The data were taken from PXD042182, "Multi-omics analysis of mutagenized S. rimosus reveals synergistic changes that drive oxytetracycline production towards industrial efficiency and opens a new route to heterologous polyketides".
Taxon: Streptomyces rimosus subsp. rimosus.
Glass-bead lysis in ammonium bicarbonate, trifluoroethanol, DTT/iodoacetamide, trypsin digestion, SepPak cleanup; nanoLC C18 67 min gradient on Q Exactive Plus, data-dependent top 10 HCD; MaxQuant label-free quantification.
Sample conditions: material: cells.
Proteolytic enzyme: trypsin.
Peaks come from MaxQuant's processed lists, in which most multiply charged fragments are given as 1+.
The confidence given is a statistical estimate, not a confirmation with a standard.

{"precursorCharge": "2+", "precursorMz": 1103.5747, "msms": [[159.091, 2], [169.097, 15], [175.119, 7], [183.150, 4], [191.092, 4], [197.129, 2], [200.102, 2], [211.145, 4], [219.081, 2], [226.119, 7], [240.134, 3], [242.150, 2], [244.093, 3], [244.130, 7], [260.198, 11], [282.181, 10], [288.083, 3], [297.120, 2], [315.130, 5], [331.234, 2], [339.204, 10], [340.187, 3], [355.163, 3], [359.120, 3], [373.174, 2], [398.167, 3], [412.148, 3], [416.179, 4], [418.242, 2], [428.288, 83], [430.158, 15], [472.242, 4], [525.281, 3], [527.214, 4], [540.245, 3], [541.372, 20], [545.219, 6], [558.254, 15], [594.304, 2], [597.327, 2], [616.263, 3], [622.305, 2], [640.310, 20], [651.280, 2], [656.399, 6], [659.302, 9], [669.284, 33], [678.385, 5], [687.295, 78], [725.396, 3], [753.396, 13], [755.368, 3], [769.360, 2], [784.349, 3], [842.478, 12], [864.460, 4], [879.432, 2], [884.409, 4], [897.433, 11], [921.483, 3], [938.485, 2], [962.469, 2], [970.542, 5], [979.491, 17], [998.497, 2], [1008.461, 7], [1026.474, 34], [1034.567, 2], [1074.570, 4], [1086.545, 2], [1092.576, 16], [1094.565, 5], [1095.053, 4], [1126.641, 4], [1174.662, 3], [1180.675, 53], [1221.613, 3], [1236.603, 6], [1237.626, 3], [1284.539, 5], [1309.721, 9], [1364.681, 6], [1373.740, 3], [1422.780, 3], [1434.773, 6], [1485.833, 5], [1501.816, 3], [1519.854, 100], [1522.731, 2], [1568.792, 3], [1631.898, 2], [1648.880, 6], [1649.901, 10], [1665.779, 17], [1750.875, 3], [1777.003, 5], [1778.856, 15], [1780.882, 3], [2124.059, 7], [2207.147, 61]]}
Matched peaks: immonium W (159.091), internal PA (169.097), internal PL-CO (183.150), b3 (200.102), internal PL (211.145), internal LQ (242.150), internal AGD (244.093), internal DK (244.130), y2 (260.198), internal IPA (282.181), internal GDD (288.083), b4-H2O (297.120), b4 (315.130), y3 (331.234), internal PLQ (339.204), internal EPL (340.187), internal DKE-H2O (355.163), internal AGDD (359.120), internal DKE (373.174), b5-H2O (412.148), internal GDDK (416.179), y4 (428.288), b5 (430.158), internal PLQW (525.281), b6-H2O (540.245), y5 (541.372), b6 (558.254), internal PLQWD (640.310), y6 (656.399), a7 (659.302), b7-H2O (669.284), internal PLEPLQ (678.385), b7 (687.295), internal PLQWDI (753.396), b8 (784.349), y7 (842.478), b9 (897.433), y8 (970.542), b10-H2O (1008.461), b10 (1026.474), p-H2O++ (1094.565), p-NH3++ (1095.053), y10 (1180.675), b12 (1236.603), y11 (1309.721), b13 (1364.681), y13 (1519.854), b15 (1665.779), a16 (1750.875), y15 (1777.003), b16 (1778.856)
Potential peptides: {"AAGDDKEPLEPLQWDIPAIK": "99%"}
Elemental formula: C100H156N24O32
Precursor error: +1.4 ppm
Intensity explained: 73%
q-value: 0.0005
Protein: Thermophilic serine proteinase (SRIMR7_31970, A0ABY3Z8Z8)
Protein positions: 149-168
Species: Streptomyces rimosus
Order not fixed by the main ion series: A1-G3, P11-L12, I19-K20